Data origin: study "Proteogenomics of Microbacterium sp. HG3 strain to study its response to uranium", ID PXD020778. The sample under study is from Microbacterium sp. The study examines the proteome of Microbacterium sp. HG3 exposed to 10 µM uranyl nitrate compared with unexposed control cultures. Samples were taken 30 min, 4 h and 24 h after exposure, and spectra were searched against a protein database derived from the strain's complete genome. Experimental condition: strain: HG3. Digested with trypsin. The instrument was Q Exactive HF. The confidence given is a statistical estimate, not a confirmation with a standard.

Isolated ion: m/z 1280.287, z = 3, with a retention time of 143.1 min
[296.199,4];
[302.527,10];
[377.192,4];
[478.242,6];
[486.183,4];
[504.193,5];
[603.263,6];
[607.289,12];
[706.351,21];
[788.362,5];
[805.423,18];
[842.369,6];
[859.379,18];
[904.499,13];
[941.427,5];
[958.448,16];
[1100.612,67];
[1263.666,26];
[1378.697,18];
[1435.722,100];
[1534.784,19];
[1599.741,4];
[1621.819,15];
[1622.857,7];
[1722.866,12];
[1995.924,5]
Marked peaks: 377.192 (y3), 478.242 (y4), 486.183 (b5-H2O), 504.193 (b5), 603.263 (b6), 607.289 (y5), 706.351 (y6), 805.423 (y7), 859.379 (b9), 904.499 (y8), 941.427 (b10-NH3), 958.448 (b10), 1100.612 (y10), 1263.666 (y11), 1378.697 (y12), 1435.722 (y13), 1534.784 (y14), 1599.741 (b17), 1621.819 (y15), 1722.866 (y16)
Sequence: AETSDVANAVLDGADAVMLSGETSVGDYPVVVVETMAR - probable
Modified residues: none; Theoretical neutral mass: 3837.8289 Da; Matched intensity: 92%; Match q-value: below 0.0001; Precursor neutral mass: 3837.839 Da